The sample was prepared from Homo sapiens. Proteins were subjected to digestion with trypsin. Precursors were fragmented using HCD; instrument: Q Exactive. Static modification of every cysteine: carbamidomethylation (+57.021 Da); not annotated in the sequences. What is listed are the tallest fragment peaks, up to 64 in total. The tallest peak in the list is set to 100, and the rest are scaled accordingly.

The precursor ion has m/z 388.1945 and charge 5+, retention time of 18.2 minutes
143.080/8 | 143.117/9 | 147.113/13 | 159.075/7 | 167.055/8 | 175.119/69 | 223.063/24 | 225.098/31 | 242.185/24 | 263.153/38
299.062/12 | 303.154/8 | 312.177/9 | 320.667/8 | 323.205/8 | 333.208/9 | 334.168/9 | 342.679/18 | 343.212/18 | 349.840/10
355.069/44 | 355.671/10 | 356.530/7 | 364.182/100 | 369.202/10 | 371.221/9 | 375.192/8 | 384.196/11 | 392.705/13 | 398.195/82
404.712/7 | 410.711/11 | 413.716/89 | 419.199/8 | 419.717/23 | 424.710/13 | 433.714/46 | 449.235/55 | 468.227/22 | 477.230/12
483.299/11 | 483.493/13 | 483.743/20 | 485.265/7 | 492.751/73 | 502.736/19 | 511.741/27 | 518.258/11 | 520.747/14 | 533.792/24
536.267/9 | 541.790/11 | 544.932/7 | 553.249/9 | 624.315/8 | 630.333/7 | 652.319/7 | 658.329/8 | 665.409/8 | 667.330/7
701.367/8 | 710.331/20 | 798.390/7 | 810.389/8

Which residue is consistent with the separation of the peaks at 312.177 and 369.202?
The gap equals 57.025 and corresponds to glycine (G), which has a residue mass of 57.021.

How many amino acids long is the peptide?
The peptide has 19 residues.

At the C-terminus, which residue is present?
Arginine, i.e. R.

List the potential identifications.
{"HSATGRGQASSAVSDRGHR": 0.99}

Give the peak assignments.
| m/z | ion |
|---|---|
| 159.075 | SA internal |
| 175.119 | y1 |
| 225.098 | b2 |
| 263.153 | y4++ |
| 312.177 | y2 |
| 320.667 | y5++ |
| 334.168 | b7++ |
| 355.671 | y6-NH3++ |
| 364.182 | y6++ |
| 369.202 | y3 |
| 398.195 | b8++ |
| 404.712 | y7-H2O++ |
| 413.716 | y7++ |
| 424.710 | b9-H2O++ |
| 433.714 | b9++ |
| 449.235 | y8++ |
| 468.227 | b10-H2O++ |
| 477.230 | b10++ |
| 483.743 | y9-H2O++ |
| 492.751 | y9++ |
| 511.741 | b11-H2O++ |
| 520.747 | b11++ |
| 536.267 | y10++ |
| 667.330 | b7 |
| 710.331 | y6-NH3 |

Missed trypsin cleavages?
2 skipped, after R6 and R16.